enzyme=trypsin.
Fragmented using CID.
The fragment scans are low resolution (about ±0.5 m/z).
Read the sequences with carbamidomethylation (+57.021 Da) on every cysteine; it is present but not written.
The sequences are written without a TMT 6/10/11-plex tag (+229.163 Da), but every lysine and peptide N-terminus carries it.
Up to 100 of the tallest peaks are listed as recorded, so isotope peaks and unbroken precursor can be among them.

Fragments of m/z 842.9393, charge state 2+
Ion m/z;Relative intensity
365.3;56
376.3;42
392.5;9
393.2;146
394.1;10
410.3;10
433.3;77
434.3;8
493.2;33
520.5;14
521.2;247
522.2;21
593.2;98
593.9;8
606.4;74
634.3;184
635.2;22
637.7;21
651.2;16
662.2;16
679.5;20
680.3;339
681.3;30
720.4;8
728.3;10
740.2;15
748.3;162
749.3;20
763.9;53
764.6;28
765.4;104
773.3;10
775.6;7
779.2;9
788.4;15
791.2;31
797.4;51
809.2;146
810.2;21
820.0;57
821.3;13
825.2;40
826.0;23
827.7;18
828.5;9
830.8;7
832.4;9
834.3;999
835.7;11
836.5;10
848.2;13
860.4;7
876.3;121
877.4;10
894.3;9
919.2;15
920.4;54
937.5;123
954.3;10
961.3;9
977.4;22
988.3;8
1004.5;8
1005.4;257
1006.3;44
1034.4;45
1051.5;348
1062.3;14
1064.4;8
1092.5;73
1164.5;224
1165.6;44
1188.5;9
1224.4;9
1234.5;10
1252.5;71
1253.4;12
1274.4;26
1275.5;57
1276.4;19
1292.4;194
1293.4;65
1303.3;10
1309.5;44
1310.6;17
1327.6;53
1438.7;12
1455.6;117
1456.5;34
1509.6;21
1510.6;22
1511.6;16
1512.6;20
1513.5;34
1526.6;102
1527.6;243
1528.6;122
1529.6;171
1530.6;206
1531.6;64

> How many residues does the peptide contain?
Peptide length = 10 residues.

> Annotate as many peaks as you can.
376.3  y1
433.3  y2
593.2  y3
680.3  y4
809.2  y5
937.5  y6
1051.5  y7
1164.5  y8
393.2  b1
521.2  b2
634.3  b3
748.3  b4
876.3  b5
1005.4  b6
1092.5  b7
1252.5  b8
1309.5  b9
791.2  y5-H2O
920.4  y6-NH3
1034.4  y7-NH3
1274.4  y9-H2O
1275.5  y9-NH3
365.3  a1
493.2  a2
606.4  a3
977.4  a6
1292.4  y9 or b9-NH3
834.3  precursor-H2O++
394.1  b1 13C
434.3  y2 13C
522.2  b2 13C
635.2  b3 13C
681.3  y4 13C
749.3  b4 13C
810.2  y5 13C
877.4  b5 13C
1006.3  b6 13C
1165.6  y8 13C
1253.4  b8 13C
1276.4  y9-NH3 13C
1310.6  b9 13C

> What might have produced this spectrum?
YQLNQESCGK
Certainty: 99%

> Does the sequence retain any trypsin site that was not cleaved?
Missed sites: 0.